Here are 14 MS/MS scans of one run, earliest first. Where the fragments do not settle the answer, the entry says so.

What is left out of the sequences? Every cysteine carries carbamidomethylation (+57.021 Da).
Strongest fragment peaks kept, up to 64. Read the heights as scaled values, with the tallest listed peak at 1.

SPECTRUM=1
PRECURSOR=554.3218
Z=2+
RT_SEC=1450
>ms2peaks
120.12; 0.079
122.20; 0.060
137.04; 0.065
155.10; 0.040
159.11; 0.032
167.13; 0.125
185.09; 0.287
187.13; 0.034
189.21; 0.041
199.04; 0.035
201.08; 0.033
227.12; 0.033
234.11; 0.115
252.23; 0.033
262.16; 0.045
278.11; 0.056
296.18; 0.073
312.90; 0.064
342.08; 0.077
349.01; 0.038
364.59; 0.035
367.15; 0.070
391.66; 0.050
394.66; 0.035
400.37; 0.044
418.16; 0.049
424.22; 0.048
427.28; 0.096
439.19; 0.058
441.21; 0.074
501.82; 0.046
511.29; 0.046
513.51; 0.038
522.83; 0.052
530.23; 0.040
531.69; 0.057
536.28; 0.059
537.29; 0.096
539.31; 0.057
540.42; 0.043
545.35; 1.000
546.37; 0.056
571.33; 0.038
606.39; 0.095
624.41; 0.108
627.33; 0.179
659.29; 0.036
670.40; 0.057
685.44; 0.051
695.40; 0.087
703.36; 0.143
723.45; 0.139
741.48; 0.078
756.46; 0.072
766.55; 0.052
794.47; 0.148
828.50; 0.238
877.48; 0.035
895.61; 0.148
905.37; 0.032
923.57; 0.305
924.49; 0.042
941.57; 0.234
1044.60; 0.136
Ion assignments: y1+ +R[+10.0083] = 185.09, y5+ = 571.33, y6+ +V = 670.40, y7+ +A = 741.48, y8+ +S = 828.50, y9+ +I = 941.57, b5+ = 537.29, b6+ +S = 624.41, b7+ +V = 723.45, b8+ +A = 794.47, b9+ +E = 923.57, y1-H2O+ = 167.13, y2-H2O+ = 296.18, b2-H2O+ = 262.16, b6-H2O+ = 606.39, a2+ = 252.23, a7+ = 695.40, a8+ = 766.55, a9+ = 895.61, prec-H2O++ = 545.35
Candidates: {"R[+10.0083]ISAVSVAER[+10.0083]": "secure, 99%"}
Modified residues: a heavy SILAC label on R1 and a heavy SILAC label on R10; Mass error: -1.8 ppm; Observed mass: 1106.629 Da

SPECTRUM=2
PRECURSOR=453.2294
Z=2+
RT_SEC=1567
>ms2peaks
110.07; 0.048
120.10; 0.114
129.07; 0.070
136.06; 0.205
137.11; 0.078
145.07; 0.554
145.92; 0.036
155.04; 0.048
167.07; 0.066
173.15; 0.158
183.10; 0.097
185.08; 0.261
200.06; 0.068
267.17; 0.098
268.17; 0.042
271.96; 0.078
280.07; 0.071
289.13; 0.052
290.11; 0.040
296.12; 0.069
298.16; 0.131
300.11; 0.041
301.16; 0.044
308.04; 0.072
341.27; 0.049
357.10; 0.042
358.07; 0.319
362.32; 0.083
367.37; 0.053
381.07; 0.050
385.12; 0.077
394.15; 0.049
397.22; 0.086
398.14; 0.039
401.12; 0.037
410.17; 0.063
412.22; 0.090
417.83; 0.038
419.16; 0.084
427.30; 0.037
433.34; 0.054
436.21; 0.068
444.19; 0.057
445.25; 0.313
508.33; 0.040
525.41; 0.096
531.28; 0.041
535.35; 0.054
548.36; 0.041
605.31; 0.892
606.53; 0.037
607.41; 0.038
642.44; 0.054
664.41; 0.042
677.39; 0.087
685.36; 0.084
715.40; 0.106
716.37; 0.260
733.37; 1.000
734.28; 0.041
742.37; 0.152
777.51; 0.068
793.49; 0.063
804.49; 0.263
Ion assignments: y1+ +R[+10.0083] = 185.08, y2+ +L = 298.16, y3+ +F = 445.25, y4+ +C = 605.31, y5+ +Q = 733.37, y6+ +A = 804.49, b2+ +TA = 173.15, b3+ +Q = 301.16, y1-H2O+ = 167.07, y3-H2O+ = 427.30, y5-H2O+ = 715.40, y5-NH3+ = 716.37, b2-H2O+ = 155.04, a2+ = 145.07, F immonium = 120.10, y5+ 13C = 734.28
Candidates: {"TAQCFLR[+10.0083]": "secure, 99%"}
Modified residues: a heavy SILAC label on R7; Mass error: -2.4 ppm; Observed mass: 904.444 Da

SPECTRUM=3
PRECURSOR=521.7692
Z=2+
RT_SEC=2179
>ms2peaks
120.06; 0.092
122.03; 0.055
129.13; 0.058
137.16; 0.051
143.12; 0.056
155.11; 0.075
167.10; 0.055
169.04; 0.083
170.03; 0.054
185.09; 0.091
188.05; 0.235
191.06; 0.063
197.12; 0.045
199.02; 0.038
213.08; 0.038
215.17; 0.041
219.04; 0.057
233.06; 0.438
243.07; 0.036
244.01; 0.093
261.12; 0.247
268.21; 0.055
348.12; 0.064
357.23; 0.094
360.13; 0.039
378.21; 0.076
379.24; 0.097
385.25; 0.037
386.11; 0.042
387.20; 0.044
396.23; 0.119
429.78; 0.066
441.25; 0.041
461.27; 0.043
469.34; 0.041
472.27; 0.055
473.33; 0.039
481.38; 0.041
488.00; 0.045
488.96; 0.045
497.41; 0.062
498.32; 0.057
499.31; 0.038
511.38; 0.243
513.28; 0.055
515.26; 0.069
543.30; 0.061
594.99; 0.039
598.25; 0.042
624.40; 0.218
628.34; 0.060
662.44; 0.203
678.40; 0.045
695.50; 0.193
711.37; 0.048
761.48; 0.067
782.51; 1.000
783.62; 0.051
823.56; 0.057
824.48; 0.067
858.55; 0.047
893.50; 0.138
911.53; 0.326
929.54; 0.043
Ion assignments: y1+ +K[+8.0142] = 155.11, y2+ +L = 268.21, y3+ +Q = 396.23, y4+ +D = 511.38, y5+ +L = 624.40, y6+ +A = 695.50, y7+ +S = 782.51, y8+ +E = 911.53, b2+ +ME = 261.12, b3+ +S = 348.12, y1-H2O+ = 137.16, y3-NH3+ = 379.24, y6-NH3+ = 678.40, y8-H2O+ = 893.50, b2-H2O+ = 243.07, a2+ = 233.06, y7+ 13C = 783.62
Candidates: {"MESALDQLK[+8.0142]": "secure, 99%"}
Modified residues: a heavy SILAC label on K9; Mass error: -1.7 ppm; Observed mass: 1041.524 Da

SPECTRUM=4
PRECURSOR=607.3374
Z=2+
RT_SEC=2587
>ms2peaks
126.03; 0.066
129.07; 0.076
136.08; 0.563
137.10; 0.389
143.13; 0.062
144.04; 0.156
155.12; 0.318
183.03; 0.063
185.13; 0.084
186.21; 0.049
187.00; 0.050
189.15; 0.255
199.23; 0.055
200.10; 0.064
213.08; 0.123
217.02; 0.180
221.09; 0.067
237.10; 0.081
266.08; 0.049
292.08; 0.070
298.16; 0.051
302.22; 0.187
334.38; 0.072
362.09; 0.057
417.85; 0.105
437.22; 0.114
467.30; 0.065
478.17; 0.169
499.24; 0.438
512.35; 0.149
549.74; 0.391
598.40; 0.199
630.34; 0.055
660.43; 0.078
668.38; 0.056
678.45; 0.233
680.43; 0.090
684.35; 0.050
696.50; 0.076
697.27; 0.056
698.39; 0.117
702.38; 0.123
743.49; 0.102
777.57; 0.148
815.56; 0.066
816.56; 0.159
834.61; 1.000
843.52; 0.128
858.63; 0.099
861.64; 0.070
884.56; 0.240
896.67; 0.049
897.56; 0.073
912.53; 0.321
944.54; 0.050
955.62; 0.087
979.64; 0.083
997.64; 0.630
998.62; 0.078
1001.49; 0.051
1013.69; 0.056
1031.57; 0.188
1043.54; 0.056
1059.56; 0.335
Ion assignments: y1+ +K[+8.0142] = 155.12, y2+ +F = 302.22, y4+ +PL = 512.35, y5+ +R[+10.0083] = 678.45, y6+ +V = 777.57, y7+ +G = 834.61, y7++ = 417.85, y8+ +Y = 997.64, y8++ = 499.24, y9++ +T = 549.74, b2+ +DT = 217.02, b4+ +YG = 437.22, b6+ +VR[+10.0083] = 702.38, b8+ +PL = 912.53, b9+ +F = 1059.56, y5-H2O+ = 660.43, y7-H2O+ = 816.56, y8-H2O+ = 979.64, b2-H2O+ = 199.23, b2-NH3+ = 200.10, b3-H2O+ = 362.09, b6-H2O+ = 684.35, a2+ = 189.15, a8+ = 884.56, a9+ = 1031.57, prec-H2O++ = 598.40, Y immonium = 136.08, y8+ 13C = 998.62
Candidates: {"DTYGVR[+10.0083]PLFK[+8.0142]": "secure, 99%"}
Modified residues: a heavy SILAC label on R6 and a heavy SILAC label on K10; Mass error: -1.6 ppm; Observed mass: 1212.660 Da

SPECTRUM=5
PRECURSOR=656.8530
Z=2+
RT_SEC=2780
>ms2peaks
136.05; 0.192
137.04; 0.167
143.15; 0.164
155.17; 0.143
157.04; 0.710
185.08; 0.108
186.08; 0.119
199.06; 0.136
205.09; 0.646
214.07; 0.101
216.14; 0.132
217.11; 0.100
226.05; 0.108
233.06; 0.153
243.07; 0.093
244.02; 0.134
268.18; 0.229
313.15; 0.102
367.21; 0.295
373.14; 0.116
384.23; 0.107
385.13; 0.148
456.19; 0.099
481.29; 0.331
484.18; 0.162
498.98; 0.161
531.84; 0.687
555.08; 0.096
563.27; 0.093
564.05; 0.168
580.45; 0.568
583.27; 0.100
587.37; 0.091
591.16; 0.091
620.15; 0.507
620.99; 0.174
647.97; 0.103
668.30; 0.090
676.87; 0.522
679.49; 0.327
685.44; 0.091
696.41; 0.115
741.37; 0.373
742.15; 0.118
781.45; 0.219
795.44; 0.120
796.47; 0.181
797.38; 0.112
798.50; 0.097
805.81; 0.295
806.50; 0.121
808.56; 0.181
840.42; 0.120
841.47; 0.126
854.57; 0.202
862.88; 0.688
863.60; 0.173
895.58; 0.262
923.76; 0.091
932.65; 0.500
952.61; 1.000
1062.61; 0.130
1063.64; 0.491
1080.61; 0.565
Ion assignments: y1+ +K[+8.0142] = 155.17, y2+ +L = 268.18, y3+ +V = 367.21, y4+ +N = 481.29, y5+ +V = 580.45, y6+ +V = 679.49, y7+ +E = 808.56, y8+ +S = 895.58, y9+ +G = 952.61, y10+ +Q = 1080.61, b2+ +TM = 233.06, y10-H2O+ = 1062.61, y10-NH3+ = 1063.64, a2+ = 205.09, prec-H2O++ = 647.97
Candidates: {"TMQGSEVVNVLK[+8.0142]": "secure, 99%"}
Modified residues: a heavy SILAC label on K12; Mass error: -2.5 ppm; Observed mass: 1311.691 Da

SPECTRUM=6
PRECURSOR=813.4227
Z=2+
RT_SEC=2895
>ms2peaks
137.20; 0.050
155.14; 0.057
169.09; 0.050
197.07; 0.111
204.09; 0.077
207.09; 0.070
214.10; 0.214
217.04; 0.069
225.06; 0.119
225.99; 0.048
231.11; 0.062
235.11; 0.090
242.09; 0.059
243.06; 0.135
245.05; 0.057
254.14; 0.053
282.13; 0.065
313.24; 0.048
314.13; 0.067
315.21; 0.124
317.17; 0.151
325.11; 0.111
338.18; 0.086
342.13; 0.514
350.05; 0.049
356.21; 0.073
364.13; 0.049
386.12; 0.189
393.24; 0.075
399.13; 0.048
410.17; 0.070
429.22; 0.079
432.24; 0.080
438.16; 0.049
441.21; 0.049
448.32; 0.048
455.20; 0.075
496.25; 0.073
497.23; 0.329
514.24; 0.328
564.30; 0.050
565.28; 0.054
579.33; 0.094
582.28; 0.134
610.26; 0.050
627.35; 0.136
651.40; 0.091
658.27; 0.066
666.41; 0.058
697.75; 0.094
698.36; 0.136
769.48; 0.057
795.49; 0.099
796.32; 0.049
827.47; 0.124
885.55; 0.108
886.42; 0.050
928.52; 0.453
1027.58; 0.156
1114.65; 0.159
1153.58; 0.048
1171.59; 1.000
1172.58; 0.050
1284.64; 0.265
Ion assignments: y1+ +K[+8.0142] = 155.14, y2+ +C = 315.21, y3+ +A = 386.12, y4+ +Q = 514.24, y5+ +I = 627.35, y7+ +EA = 827.47, y9+ +VT = 1027.58, y10+ +S = 1114.65, y11+ +G = 1171.59, y12+ +I = 1284.64, b2+ +VN = 214.10, b3+ +Q = 342.13, b4+ +I = 455.20, y1-H2O+ = 137.20, y4-H2O+ = 496.25, y4-NH3+ = 497.23, y5-NH3+ = 610.26, y11-H2O+ = 1153.58, b2-NH3+ = 197.07, b3-NH3+ = 325.11, b4-NH3+ = 438.16, b6-NH3+ = 582.28, a3+ = 314.13, y6+ or b7+ = 698.36, y8+ or b9+ = 928.52, y11+ 13C = 1172.58
Candidates: {"VNQIGSVTEAIQACK[+8.0142]": "secure, 99%"}
Modified residues: a heavy SILAC label on K15; Mass error: -1.6 ppm; Observed mass: 1624.831 Da

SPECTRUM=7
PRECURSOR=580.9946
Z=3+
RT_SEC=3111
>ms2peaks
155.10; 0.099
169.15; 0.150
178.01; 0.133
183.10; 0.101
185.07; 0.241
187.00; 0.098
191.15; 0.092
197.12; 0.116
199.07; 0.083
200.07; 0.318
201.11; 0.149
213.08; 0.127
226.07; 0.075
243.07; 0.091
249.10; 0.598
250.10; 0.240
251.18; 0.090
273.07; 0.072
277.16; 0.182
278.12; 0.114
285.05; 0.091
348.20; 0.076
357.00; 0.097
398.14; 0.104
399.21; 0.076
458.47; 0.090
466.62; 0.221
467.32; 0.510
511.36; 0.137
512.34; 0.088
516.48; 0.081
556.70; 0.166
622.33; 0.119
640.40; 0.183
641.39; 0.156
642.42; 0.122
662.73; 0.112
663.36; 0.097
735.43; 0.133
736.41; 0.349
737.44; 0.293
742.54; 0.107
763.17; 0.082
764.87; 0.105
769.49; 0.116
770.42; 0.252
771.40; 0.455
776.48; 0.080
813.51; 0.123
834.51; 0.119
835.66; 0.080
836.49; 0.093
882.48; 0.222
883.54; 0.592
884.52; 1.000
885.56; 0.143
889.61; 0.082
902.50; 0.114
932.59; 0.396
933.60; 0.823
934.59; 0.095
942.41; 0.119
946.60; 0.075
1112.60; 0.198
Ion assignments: none
Candidates: no reliable match
Observed mass: 1739.962 Da

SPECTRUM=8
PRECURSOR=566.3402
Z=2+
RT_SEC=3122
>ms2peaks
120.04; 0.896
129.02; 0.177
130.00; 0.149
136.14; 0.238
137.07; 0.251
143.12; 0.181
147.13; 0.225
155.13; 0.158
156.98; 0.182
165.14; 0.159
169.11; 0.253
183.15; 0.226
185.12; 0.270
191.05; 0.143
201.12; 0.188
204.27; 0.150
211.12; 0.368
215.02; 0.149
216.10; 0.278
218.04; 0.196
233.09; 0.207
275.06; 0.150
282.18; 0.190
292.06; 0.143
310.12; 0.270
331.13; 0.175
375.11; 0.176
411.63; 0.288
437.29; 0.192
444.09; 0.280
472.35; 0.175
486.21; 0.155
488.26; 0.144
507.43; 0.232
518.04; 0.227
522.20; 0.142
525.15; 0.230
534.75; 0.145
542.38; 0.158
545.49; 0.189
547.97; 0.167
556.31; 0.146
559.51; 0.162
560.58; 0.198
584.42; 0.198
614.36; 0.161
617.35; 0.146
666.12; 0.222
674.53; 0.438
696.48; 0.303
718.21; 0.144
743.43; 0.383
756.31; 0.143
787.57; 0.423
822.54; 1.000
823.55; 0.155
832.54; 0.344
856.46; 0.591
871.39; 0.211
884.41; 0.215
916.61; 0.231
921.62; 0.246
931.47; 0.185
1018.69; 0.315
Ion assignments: y1+ +R[+10.0083] = 185.12, y7+ = 822.54, y8+ +V = 921.62, y9+ +P = 1018.69, b2+ +IP = 211.12, b3+ +V = 310.12, b6-NH3+ = 617.35, a2+ = 183.15, a3+ = 282.18, y7+ 13C = 823.55
Candidates: {"IPVPINAELR[+10.0083]": "uncertain, 40%", "another sequence or form": "uncertain, 60%"}
Observed mass: 1130.666 Da

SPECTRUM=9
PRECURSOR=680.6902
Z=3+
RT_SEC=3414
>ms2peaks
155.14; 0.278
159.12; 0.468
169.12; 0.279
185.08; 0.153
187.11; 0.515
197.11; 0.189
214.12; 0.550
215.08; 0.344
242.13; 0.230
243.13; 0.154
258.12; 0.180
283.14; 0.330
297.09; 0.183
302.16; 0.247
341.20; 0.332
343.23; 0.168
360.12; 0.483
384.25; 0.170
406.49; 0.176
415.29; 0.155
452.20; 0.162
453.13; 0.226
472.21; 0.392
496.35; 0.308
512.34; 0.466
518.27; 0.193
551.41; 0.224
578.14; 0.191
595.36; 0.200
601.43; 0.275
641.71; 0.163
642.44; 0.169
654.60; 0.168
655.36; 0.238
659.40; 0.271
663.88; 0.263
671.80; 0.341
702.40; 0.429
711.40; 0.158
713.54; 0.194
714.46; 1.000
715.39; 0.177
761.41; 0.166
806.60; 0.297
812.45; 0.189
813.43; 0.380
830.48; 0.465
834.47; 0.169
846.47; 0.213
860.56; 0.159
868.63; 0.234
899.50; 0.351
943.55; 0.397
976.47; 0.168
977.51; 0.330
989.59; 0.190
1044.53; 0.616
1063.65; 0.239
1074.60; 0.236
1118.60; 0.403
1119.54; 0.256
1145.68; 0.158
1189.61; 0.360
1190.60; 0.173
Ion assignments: y1+ +K[+8.0142] = 155.14, y2+ +W = 341.20, y3+ +M = 472.21, y4+ +E = 601.43, y5+ +T = 702.40, y6+ +Q = 830.48, y7+ +L = 943.55, y8+ +T = 1044.53, y11++ +PGQ = 663.88, b4+ = 452.20, b5+ +V = 551.41, b6+ +Y = 714.46, b7++ +P = 406.49, b8+ +G = 868.63, y6-H2O+ = 812.45, y6-NH3+ = 813.43, y14-H2O++ = 834.47, b13-H2O++ = 711.40, W immonium = 159.12, b6+ 13C = 715.39
Candidates: {"FAK[+8.0142]PVYPGQTLQTEMWK[+8.0142]": "secure, 99%"}
Modified residues: a heavy SILAC label on K3 and a heavy SILAC label on K17; Mass error: -1.6 ppm; Observed mass: 2039.049 Da

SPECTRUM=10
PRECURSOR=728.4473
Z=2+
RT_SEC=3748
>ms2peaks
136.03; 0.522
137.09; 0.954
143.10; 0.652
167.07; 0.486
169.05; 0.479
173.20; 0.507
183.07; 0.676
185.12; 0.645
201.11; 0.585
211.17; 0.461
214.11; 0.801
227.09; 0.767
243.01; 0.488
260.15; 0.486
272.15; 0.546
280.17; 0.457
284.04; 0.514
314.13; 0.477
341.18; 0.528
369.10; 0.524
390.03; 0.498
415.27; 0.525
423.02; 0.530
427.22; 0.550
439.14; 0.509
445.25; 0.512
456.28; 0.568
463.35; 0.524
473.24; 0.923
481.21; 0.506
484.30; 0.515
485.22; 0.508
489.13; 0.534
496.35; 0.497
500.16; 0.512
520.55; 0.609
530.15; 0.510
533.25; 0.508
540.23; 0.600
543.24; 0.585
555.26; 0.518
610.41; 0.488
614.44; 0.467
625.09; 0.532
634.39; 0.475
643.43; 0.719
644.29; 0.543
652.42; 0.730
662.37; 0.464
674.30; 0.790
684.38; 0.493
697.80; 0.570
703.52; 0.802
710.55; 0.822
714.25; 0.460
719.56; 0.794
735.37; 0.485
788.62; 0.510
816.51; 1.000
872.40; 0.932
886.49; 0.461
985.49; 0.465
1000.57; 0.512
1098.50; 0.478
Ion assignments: y3+ +ITK[+8.0142] = 369.10, y5+ +PW = 652.42, y6+ +K[+8.0142] = 788.62, y8+ +VI = 1000.57, b2+ +VN = 214.11, b4+ +LE = 456.28, y1-H2O+ = 137.09, b5+ or y4+ = 555.26, prec-H2O++ = 719.56
Candidates: {"VNLEVIK[+8.0142]PWITK[+8.0142]": "uncertain, 45%", "another sequence or form": "uncertain, 55%"}
Observed mass: 1454.880 Da

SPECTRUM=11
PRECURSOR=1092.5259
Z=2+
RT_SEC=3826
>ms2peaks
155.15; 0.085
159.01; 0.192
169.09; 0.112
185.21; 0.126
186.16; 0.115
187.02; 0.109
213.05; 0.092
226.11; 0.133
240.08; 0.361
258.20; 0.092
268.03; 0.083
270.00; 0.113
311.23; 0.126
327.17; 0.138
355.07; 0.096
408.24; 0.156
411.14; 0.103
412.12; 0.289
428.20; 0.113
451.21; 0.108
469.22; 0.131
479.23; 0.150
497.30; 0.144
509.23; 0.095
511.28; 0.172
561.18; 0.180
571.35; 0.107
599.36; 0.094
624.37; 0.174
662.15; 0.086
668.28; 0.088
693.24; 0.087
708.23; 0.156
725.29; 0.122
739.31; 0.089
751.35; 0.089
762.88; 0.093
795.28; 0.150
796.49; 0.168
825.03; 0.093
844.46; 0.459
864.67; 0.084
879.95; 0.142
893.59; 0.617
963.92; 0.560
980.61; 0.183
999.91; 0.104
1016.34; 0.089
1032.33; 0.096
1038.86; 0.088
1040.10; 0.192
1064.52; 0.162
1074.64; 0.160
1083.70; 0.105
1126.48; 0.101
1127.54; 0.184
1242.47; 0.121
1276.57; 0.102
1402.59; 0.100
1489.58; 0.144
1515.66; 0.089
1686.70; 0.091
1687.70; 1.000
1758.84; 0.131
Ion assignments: y1+ +K[+8.0142] = 155.15, y2+ +A = 226.11, y3+ +W = 412.12, y4+ +V = 511.28, y5+ +L = 624.37, y6+ +D = 739.31, y7+ +G = 796.49, y8+ +P = 893.59, y9+ +S = 980.61, y10+ +F = 1127.54, y11+ +D = 1242.47, y12+ +C = 1402.59, y13+ +S = 1489.58, y15+ +PT = 1687.70, y15++ = 844.46, y16+ +A = 1758.84, y16++ = 879.95, y18++ +PA = 963.92, b3+ +SVA = 258.20, b4+ +P = 355.07, b6+ +AA = 497.30, b2-H2O+ = 169.09, b3-H2O+ = 240.08, b5-H2O+ = 408.24, b6-H2O+ = 479.23, a4+ = 327.17, a6+ = 469.22, prec-H2O++ = 1083.70
Candidates: {"SVAPAAPTSCDFSPGDLVWAK[+8.0142]": "secure, 99%"}
Modified residues: a heavy SILAC label on K21; Mass error: -3.5 ppm; Observed mass: 2183.037 Da

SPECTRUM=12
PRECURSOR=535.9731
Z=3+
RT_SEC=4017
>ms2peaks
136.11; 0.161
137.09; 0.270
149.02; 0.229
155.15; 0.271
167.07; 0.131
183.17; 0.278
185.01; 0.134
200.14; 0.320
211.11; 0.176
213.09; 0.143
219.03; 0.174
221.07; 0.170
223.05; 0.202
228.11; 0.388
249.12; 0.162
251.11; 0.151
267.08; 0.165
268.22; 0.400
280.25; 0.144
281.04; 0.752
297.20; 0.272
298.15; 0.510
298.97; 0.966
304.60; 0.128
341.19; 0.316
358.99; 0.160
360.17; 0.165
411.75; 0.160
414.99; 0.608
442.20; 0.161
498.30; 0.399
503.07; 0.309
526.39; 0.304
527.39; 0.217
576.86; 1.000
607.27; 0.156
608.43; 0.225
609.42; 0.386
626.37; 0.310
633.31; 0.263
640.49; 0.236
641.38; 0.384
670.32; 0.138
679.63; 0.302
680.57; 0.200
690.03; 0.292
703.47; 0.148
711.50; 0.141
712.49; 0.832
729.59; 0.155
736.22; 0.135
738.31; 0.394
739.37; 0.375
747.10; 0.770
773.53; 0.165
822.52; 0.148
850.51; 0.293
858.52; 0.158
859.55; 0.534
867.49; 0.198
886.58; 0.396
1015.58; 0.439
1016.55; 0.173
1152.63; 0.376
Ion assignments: y1+ +K[+8.0142] = 155.15, y2+ +I = 268.22, y4+ +TE = 498.30, y5+ +Q = 626.37, y7+ +FL = 886.58, y8+ +E = 1015.58, y9+ +H = 1152.63, y9++ = 576.86, y10++ +L = 633.31, y11++ +L = 690.03, y12++ +N = 747.10, b2+ +LN = 228.11, b3+ +L = 341.19, b7+ = 867.49, b11++ = 670.32, y1-H2O+ = 137.09, y5-H2O+ = 608.43, b2-NH3+ = 211.11, a2+ = 200.14, y8+ 13C = 1016.55
Candidates: {"LNLLHEFLQTEIK[+8.0142]": "secure, 99%"}
Modified residues: a heavy SILAC label on K13; Mass error: -2.7 ppm; Observed mass: 1604.897 Da

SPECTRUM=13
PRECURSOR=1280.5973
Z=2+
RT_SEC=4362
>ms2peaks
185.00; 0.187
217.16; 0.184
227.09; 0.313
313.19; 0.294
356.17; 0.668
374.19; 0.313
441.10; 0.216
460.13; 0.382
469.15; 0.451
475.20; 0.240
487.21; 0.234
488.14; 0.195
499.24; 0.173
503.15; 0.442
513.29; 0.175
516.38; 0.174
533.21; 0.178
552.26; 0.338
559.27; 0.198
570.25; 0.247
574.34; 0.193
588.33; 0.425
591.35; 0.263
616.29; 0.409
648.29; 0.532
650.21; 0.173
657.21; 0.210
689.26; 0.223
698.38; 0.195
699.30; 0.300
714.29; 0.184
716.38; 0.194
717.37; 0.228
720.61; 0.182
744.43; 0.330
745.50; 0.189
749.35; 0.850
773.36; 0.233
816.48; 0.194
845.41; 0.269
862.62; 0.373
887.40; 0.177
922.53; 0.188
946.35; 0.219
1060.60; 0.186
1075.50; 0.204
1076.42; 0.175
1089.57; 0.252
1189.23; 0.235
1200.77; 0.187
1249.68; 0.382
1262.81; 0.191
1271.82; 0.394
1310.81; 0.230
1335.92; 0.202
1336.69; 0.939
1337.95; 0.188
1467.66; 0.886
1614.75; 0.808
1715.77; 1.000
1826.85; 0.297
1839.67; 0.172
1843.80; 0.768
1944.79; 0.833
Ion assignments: y1+ +R[+10.0083] = 185.00, y2+ +Q = 313.19, y3+ +F = 460.13, y4+ +M = 591.35, y5+ +G = 648.29, y6+ +T = 749.35, y7+ +I = 862.62, y9+ +NL = 1089.57, y10+ +C = 1249.68, y11+ +S = 1336.69, y12+ +M = 1467.66, y13+ +F = 1614.75, y14+ +T = 1715.77, y15+ +Q = 1843.80, y15++ = 922.53, y16+ +T = 1944.79, b3+ +FPE = 374.19, b4+ +E = 503.15, b5+ +L = 616.29, b6+ +T = 717.37, b7+ +Q = 845.41, b8+ +T = 946.35, y4-NH3+ = 574.34, y15-NH3+ = 1826.85, b2-H2O+ = 227.09, b3-H2O+ = 356.17, b6-H2O+ = 699.30, b9-H2O+ = 1075.50, a2+ = 217.16, a4+ = 475.20, a5+ = 588.33, a6+ = 689.26, prec-H2O++ = 1271.82
Candidates: {"FPEELTQTFMSCNLITGMFQR[+10.0083]": "secure, 99%"}
Modified residues: a heavy SILAC label on R21; Mass error: -1.4 ppm; Observed mass: 2559.180 Da

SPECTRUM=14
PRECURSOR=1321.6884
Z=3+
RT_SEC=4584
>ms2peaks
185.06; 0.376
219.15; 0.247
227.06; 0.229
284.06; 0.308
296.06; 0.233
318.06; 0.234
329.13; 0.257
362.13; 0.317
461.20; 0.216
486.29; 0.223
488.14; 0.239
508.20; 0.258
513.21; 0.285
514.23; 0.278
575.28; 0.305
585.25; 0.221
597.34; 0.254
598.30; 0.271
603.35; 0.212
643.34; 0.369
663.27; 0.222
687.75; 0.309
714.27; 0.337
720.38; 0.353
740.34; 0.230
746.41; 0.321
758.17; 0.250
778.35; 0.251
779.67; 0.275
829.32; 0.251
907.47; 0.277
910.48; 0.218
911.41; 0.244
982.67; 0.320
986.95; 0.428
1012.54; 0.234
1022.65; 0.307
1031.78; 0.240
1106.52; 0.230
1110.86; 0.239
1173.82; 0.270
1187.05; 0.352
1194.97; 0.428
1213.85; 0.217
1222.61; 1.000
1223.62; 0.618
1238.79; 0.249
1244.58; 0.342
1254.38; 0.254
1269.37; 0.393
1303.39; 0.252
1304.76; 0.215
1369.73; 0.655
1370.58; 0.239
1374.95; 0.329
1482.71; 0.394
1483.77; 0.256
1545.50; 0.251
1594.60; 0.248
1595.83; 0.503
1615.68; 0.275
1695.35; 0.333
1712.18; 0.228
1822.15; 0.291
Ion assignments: y1+ +R[+10.0083] = 185.06, y4+ +ENF = 575.28, y7+ +AQH = 911.41, y8+ +T = 1012.54, y10+ +PL = 1222.61, y11+ +F = 1369.73, y12+ +L = 1482.71, y13+ +L = 1595.83, y15+ +LL = 1822.15, y21++ = 1194.97, y22++ +V = 1244.58, b3+ +FVD = 362.13, b4+ +V = 461.20, a2+ = 219.15, a6+ = 603.35, y31++ or b32++ = 1695.35, y10+ 13C = 1223.62, y11+ 13C = 1370.58, y12+ 13C = 1483.77
Candidates: {"FVDVLGLEEESLGSVPAPACALLLLFPLTAQHENFR[+10.0083]": "probable, 90%"}
Modified residues: a heavy SILAC label on R36; Mass error: -2.4 ppm; Observed mass: 3962.043 Da

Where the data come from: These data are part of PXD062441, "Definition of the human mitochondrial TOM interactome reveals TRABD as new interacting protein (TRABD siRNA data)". The biological material was derived from Homo sapiens. Sample details: strain: HEK293 Flp-In T-REx; material: whole cell lysate; medium: SILAC DMEM high glucose with 10% dialyzed FBS; time: 72 h after siRNA transfection; silac mix: TRABD siRNA versus non-targeting siRNA. Peptides were produced with trypsin as the protease. Instrument: Orbitrap Ascend (fragmentation by HCD). MS2 resolution: low (0.5 m/z tolerance).